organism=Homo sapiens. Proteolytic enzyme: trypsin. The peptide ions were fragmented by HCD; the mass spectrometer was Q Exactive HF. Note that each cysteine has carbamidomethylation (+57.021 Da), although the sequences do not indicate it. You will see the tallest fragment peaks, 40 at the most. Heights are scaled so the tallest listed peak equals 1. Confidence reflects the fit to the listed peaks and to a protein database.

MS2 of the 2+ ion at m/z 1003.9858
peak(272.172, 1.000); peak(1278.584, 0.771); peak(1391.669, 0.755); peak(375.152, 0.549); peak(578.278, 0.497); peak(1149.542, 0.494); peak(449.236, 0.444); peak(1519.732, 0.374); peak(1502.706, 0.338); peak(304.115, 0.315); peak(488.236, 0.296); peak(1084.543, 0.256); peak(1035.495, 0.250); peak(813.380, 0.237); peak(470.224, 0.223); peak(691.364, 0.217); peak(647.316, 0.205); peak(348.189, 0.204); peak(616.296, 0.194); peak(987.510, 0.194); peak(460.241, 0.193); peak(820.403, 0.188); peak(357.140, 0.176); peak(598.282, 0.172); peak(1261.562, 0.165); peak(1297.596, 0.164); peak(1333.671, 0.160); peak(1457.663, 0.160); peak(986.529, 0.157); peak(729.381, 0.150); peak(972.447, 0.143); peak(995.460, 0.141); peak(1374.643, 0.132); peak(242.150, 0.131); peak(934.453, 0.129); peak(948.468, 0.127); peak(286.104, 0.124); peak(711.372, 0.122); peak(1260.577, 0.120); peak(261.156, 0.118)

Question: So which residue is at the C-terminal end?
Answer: Lysine, symbol K.

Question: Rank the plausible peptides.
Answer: TSDALQLENSQEIETSNK (99%)

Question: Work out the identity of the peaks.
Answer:
y2	261.156
y3	348.189
y4	449.236
y5	578.278
y6	691.364
y7	820.403
y8	948.468
y9	1035.495
y10	1149.542
y11	1278.584
y12	1391.669
y13	1519.732
b3	304.115
b4	375.152
b5	488.236
b6	616.296
b7	729.381
y11-H2O	1260.577
y11-NH3	1261.562
y12-NH3	1374.643
y13-NH3	1502.706
b3-H2O	286.104
b4-H2O	357.140
b5-H2O	470.224
b6-H2O	598.282
b7-H2O	711.372
a5	460.241
p-NH3++	995.460
internal LQ	242.150

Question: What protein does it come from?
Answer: Little elongation complex subunit 2 (ICE2, Q659A1), residues 510 to 527.

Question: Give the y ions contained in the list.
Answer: y2, y3, y4, y5, y6, y7, y8, y9, y10, y11, y12 and y13.

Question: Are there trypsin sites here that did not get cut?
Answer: No.